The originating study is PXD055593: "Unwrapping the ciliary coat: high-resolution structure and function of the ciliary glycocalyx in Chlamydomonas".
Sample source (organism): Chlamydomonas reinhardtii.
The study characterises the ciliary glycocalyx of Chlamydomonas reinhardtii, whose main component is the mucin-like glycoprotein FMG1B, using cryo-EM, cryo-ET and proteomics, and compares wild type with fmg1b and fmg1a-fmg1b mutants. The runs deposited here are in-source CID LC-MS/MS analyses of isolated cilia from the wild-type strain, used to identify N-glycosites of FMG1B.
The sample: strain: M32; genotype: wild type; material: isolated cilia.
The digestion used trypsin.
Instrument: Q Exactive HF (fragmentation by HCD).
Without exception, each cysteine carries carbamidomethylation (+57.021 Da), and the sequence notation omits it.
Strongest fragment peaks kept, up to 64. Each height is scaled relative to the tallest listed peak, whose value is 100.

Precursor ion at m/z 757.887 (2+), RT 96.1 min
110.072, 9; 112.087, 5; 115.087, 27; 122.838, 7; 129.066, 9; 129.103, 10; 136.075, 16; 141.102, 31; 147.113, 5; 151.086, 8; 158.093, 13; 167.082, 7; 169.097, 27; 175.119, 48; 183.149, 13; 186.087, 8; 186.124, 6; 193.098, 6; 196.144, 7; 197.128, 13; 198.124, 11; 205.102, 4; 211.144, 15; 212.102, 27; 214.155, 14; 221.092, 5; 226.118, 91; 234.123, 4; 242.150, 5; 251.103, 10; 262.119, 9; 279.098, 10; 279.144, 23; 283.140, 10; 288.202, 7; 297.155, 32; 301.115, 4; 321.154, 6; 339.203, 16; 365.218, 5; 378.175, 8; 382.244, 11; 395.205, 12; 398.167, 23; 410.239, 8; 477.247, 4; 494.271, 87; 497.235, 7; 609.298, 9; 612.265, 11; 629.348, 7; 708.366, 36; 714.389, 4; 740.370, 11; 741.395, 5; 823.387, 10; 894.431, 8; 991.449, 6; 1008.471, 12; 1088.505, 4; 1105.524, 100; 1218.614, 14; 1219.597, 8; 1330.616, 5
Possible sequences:
1) APQLPNADVDVGYR (prob. 0.99)
Modifications: none; Calculated mass: 1513.7525 Da; Matched intensity: 81%; Cleavages seen: 11 of 13; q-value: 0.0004; Protein: VWFA domain-containing protein (CHLRE_08g364300v5, A0A2K3DGS4); Residues whose order the peaks leave open: A1-P2, G12-Y13
Annotated peaks:
110.072, 9 none; 112.087, 5 R-NH3 immonium; 115.087, 27 none; 122.838, 7 none; 129.066, 9 none; 129.103, 10 none; 136.075, 16 Y immonium; 141.102, 31 a2; 147.113, 5 none; 151.086, 8 b2-H2O; 158.093, 13 y1-NH3; 167.082, 7 none; 169.097, 27 b2; 175.119, 48 y1; 183.149, 13 int LP-CO; 186.087, 8 int NA; 186.124, 6 none; 193.098, 6 int GY-CO; 196.144, 7 none; 197.128, 13 none; 198.124, 11 int PQ-CO; 205.102, 4 none; 211.144, 15 int LP; 212.102, 27 int PN; 214.155, 14 int QL-CO; 221.092, 5 int GY; 226.118, 91 int PQ; 234.123, 4 none; 242.150, 5 int QL; 251.103, 10 none; 262.119, 9 none; 279.098, 10 none; 279.144, 23 b3-H2O; 283.140, 10 int PNA; 288.202, 7 none; 297.155, 32 b3; 301.115, 4 int NAD; 321.154, 6 y2-NH3; 339.203, 16 int PQL; 365.218, 5 none; 378.175, 8 y3-NH3; 382.244, 11 a4; 395.205, 12 y3; 398.167, 23 int PNAD; 410.239, 8 b4; 477.247, 4 y4-NH3; 494.271, 87 y4; 497.235, 7 int PNADV; 609.298, 9 y5; 612.265, 11 int PNADVD; 629.348, 7 none; 708.366, 36 y6; 714.389, 4 none; 740.370, 11 none; 741.395, 5 none; 823.387, 10 y7; 894.431, 8 y8; 991.449, 6 y9-NH3; 1008.471, 12 y9; 1088.505, 4 y10-NH3; 1105.524, 100 y10; 1218.614, 14 y11; 1219.597, 8 none; 1330.616, 5 none